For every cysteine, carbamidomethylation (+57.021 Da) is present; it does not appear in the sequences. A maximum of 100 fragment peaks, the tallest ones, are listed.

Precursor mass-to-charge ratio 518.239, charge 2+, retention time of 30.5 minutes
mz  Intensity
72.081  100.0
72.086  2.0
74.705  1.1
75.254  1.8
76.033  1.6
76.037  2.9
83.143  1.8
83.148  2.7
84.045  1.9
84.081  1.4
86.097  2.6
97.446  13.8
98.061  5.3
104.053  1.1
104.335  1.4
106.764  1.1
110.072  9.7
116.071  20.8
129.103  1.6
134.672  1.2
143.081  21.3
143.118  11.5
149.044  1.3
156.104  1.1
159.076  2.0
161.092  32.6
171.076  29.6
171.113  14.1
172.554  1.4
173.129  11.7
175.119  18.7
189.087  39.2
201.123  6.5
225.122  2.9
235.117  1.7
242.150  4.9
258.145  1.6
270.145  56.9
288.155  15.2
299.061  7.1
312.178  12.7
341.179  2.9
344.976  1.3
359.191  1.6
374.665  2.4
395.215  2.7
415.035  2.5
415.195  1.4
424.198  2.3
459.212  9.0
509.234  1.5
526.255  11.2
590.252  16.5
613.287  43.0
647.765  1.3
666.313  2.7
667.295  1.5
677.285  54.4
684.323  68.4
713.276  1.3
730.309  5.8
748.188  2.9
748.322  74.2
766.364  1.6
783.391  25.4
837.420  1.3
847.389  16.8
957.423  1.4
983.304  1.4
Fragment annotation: y1 = 175.119, y2 = 312.178, y3 = 459.212, y4 = 590.252, y5 = 677.285, y6 = 748.322, y6++ = 374.665, y7 = 847.389, y7++ = 424.198, b2 = 189.087, b3 = 288.155, b4 = 359.191, y3-CH4SO = 395.215, y4-CH4SO = 526.255, y5-CH4SO = 613.287, y6-CH4SO = 684.323, y6-H2O = 730.309, y7-CH4SO = 783.391, y7-H2O++ = 415.195, b2-H2O = 171.076, b3-H2O = 270.145, b4-H2O = 341.179, a2 = 161.092, prec-H2O++ = 509.234, internal VA-CO = 143.118, internal AS = 159.076, internal VA = 171.113, internal TV-CO = 173.129, internal TV = 201.123, internal VAS = 258.145, imm(V) = 72.081, imm(M) = 104.053, imm(H) = 110.072
Best match: STVASMM(ox)HR [confident]
Mods: oxidation on M7
Theoretical neutral mass: 1034.4637 Da
Share of listed intensity explained: 85%
Measured neutral mass: 1034.463 Da

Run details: Taxon: Mus musculus. The sample: material: whole brain lysate immunoprecipitate; treatment: control IgG IP; extract: gel plug in-gel tryptic digest. Proteolytic enzyme: trypsin. Instrument: Q Exactive Plus; fragmentation: HCD.